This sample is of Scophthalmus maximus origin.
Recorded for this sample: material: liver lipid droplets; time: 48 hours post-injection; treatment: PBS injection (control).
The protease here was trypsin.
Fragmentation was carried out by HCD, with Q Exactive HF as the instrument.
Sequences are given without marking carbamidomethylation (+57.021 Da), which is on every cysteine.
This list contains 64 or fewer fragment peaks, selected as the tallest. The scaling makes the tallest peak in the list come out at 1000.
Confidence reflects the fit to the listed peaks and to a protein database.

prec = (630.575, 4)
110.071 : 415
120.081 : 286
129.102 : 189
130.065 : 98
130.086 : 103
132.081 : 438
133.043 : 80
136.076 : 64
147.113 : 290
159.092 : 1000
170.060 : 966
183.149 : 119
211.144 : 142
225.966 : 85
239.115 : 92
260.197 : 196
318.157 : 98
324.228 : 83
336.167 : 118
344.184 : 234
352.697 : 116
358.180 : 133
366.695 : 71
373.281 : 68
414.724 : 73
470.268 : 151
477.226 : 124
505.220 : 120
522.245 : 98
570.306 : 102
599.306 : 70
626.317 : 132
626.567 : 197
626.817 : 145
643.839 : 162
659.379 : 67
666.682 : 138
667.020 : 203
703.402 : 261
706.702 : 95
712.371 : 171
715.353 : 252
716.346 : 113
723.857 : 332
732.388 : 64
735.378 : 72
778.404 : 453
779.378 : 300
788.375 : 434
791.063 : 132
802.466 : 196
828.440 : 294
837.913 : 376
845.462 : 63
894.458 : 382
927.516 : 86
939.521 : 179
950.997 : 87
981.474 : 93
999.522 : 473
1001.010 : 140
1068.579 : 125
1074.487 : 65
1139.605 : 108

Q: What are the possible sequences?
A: WPTHPLLVECFAEHVSNELLK (confidence 0.99)

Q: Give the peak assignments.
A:
110.071,H immonium
120.081,F immonium
129.102,y1-H2O
130.086,y1-NH3
133.043,C(cam) immonium
147.113,y1
159.092,W immonium
183.149,int. PL-CO
211.144,int. PL
239.115,int. TH
260.197,y2
318.157,int. PTH-H2O
324.228,int. PLL
336.167,int. PTH
366.695,b6 2+
373.281,y3
470.268,y8 2+
522.245,b4
570.306,y10 2+
626.317,p-NH3 4+
626.567,p-NH3 4+ isotope
626.817,p-NH3 4+ 2nd isotope
643.839,y11 2+
666.682,y17 3+
667.020,y17 3+ isotope
703.402,y6
712.371,y18 3+
716.346,b18 3+
723.857,y12 2+
732.388,b6
778.404,y20 3+
779.378,y13-H2O 2+
788.375,y13 2+
802.466,y7
837.913,y14 2+
845.462,b7
894.458,y15 2+
939.521,y8
950.997,y16 2+
999.522,y17 2+
1068.579,y9
1139.605,y10

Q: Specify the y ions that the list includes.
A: y1, y2, y3, y6, y7, y8, y9, y10, y11, y12, y13, y14, y15, y16, y17, y18 and y20.

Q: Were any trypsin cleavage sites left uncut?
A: It has none.

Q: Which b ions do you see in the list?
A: b4, b6, b7 and b18.